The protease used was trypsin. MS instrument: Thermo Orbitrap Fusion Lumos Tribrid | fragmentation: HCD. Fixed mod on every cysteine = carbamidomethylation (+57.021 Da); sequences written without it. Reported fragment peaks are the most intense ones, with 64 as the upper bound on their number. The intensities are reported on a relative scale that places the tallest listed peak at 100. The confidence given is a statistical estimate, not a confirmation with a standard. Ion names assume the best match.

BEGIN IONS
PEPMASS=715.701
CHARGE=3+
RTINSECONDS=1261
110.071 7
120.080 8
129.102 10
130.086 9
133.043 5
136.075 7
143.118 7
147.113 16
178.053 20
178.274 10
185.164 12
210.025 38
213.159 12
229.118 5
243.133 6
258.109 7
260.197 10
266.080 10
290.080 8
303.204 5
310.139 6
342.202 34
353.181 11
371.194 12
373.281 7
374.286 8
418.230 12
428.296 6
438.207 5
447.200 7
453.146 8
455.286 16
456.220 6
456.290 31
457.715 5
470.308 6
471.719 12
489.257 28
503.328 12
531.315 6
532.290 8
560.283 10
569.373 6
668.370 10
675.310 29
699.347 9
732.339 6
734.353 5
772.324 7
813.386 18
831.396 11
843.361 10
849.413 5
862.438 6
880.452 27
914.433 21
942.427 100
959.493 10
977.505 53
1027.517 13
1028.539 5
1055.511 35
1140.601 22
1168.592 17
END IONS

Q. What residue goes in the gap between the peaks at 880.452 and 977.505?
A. Gap: 97.053 | Match: proline (P) | Residue mass: 97.053

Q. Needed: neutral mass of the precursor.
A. Using (m/z − 1.00728) × 3, the mass is 2144.081 Da.

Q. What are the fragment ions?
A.
147.113,y1 +K
303.204,y3 +GV
418.230,y4 +N(deam)
531.315,y5 +L
668.370,y6 +H
880.452,y8 +PD
977.505,y9 +P
489.257,y9^2+
699.347,b6
813.386,b7 +N
942.427,b8 +E
471.719,b8^2+
1055.511,b9 +I
1168.592,b10 +L
129.102,y1-18
130.086,y1-17
862.438,y8-18
959.493,y9-18
143.118,a2
914.433,a8
1027.517,a9
1140.601,a10
229.118,int. LN(deam)
243.133,int. EI
310.139,int. PPD
447.200,int. PPDH
560.283,int. PPDHL
675.310,int. PPDHLN(deam)
110.071,immonium H

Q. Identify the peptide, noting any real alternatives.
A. VANREENEILPPDHLN(deam)GVK - secure

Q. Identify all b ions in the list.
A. b6, b7, b8, b9 and b10.

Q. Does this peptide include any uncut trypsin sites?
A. 1 (after R4).

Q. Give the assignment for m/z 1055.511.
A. You are looking at b9 at m/z 1055.511, which corresponds to the first 9 residues (VANREENEI), charge 1+.

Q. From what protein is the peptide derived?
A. 45 kDa calcium-binding protein (SDF4, Q9BRK5), residues 48 to 66.